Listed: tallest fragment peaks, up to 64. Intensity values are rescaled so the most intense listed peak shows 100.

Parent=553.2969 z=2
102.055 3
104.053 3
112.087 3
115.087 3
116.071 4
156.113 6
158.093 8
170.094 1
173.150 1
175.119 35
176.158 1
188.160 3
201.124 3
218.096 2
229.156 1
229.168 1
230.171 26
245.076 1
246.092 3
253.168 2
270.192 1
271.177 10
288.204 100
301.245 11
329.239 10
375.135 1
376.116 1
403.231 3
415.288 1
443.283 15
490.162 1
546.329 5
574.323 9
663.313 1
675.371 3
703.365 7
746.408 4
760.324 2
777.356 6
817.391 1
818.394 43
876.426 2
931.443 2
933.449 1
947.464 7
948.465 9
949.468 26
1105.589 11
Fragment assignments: 175.119 y1 +R | 288.204 y2 +L | 403.231 y3 +D | 663.313 y5 +ME | 777.356 y6 +N | 329.239 b1 +[+229.1629]-V | 443.283 b2 +N | 574.323 b3 +M | 703.365 b4 +E | 818.394 b5 +D | 158.093 y1-NH3 | 270.192 y2-H2O | 271.177 y2-NH3 | 760.324 y6-NH3 | 301.245 a1 | 415.288 a2 | 546.329 a3 | 675.371 a4 | 1105.589 precursor | 218.096 int NM-CO | 245.076 int ED | 246.092 int NM | 375.135 int NME | 376.116 int MED | 490.162 int NMED | 102.055 immonium E | 104.053 immonium M | 112.087 immonium R-NH3 | 230.171 whole tag
Peptide matches:
1. [+229.1629]-VNMEDLR | high
Elemental formula: C43[13C]4H81N12[15N]O15S
Precursor mass error: -0.7 ppm
Matched intensity: 80%
Bond coverage: 6 of 6
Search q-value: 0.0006

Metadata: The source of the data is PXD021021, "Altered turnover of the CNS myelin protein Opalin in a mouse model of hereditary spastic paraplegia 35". The sample is from Mus musculus. Conditions of this sample: material: brain myelin; mixed conditions: wild type and FA2H knockout at 6, 13 and 17 months. The sample was digested using trypsin. Instrument of acquisition: LTQ Orbitrap Velos. Multiply charged fragments may be listed at their singly charged m/z, since the data were charge-deconvoluted.